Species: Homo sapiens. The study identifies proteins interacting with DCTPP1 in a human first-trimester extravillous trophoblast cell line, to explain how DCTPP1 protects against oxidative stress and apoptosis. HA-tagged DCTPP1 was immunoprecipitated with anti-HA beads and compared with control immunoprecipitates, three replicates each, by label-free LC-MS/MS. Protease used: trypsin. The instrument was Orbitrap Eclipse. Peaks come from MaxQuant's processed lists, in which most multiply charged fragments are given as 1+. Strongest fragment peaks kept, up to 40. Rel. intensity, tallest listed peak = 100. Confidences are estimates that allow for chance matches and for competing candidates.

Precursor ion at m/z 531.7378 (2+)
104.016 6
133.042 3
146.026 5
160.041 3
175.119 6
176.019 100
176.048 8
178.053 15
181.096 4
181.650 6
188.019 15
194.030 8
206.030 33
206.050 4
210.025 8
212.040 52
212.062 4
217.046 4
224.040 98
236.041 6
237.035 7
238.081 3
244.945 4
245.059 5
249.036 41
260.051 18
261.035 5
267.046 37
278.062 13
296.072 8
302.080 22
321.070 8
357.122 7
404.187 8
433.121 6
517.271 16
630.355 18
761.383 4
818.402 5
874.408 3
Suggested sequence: M(ox)N(-nh3)GMLLNDR, probability 40%
Measured neutral mass: 1061.461 Da
Fragment matches: b3 at 302.08, y5 at 630.36, y4 at 517.27, y3 at 404.19, y1 at 175.12, b4 at 433.12, b2 at 245.06, b3-64 at 238.08